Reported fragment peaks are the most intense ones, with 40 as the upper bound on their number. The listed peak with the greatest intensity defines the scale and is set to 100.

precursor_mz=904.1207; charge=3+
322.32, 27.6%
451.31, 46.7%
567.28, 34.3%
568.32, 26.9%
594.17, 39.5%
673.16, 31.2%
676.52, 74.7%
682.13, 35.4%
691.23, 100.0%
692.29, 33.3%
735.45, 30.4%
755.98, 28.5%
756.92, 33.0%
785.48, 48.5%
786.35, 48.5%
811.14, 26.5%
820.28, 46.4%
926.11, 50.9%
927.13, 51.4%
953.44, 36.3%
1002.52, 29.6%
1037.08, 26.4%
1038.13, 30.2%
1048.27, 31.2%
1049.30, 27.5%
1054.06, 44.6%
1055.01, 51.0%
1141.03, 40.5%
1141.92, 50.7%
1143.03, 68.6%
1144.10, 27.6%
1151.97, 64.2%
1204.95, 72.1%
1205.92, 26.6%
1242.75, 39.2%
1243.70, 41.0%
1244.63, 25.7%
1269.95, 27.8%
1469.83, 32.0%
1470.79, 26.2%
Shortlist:
- [iTRAQ8plex]-SVSLPIFSSFVTSQDEN[Deamidated]SASFR, probable, 90%
Modifications: an iTRAQ 8-plex tag on the N-terminus and deamidation on N17
Chemical formula: C113[13C]7H184N29[15N]O41
Error: -1.4 ppm
Intensity explained: 33%
Observed mass: 2709.340 Da
What each peak is:
b4: 691.23
b19++: 1151.97
y8: 926.11
b12++: 785.48
y9: 1054.06
y10: 1141.03
y6: 682.13
y5: 567.28
b4 isotope: 692.29
b7: 1048.27
y7: 811.14
y9-NH3: 1037.08

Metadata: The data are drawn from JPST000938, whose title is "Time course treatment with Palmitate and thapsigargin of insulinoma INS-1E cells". This one is from Rattus rattus. Recorded for this sample: material: INS-1E insulinoma cells; strain: INS-1E. The protease here was trypsin. These are CID spectra acquired on LTQ Orbitrap Velos. Expect fragment mass errors of up to 0.5 m/z.